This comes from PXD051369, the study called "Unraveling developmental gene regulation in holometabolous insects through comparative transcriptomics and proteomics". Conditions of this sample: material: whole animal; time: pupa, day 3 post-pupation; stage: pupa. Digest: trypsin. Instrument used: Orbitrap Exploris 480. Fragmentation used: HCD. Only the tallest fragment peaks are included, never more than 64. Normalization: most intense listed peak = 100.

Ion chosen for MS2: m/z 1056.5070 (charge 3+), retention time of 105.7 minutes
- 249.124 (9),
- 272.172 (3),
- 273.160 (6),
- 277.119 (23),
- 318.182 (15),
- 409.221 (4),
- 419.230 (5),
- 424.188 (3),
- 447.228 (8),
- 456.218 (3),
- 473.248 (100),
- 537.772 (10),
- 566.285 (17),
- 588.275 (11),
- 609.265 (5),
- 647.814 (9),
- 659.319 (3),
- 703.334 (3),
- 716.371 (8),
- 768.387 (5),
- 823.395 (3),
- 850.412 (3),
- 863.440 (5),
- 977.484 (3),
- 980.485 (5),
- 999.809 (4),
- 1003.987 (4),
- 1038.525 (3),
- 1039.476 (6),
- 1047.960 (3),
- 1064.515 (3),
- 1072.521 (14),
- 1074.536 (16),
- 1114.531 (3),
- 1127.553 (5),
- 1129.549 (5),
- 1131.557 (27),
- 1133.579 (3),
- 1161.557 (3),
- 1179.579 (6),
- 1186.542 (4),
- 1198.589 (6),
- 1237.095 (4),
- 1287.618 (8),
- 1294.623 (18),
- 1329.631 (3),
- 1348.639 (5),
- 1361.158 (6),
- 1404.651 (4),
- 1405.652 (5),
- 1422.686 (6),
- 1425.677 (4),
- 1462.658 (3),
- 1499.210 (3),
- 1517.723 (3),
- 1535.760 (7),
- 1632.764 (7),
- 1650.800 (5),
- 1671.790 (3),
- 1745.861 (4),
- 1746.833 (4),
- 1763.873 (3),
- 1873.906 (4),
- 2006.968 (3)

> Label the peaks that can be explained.
473.248	y4
588.275	y5
716.371	y6
863.440	y7
977.484	y8
1074.536	y9
537.772	y9(2+)
1131.557	y10
566.285	y10(2+)
1294.623	y11
647.814	y11(2+)
1422.686	y12
1535.760	y13
768.387	y13(2+)
1650.800	y14
1763.873	y15
2006.968	y17
1003.987	y17(2+)
1072.521	y18(2+)
1179.579	y20(2+)
1237.095	y21(2+)
1287.618	y22(2+)
1361.158	y23(2+)
1425.677	y24(2+)
1499.210	y25(2+)
999.809	y25(3+)
318.182	b3
447.228	b4
1161.557	b10
1404.651	b12
1517.723	b13
1632.764	b14
1745.861	b15
1873.906	b16
456.218	y4-NH3
1114.531	y10-NH3
1405.652	y12-NH3
703.334	y12-NH3(2+)
419.230	a4
249.124	internal-FT
277.119	internal-FE
424.188	internal-FEF

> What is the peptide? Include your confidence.
1) GIFEFTDTIHNEIDLQYGPNFKDPNSR - 0.99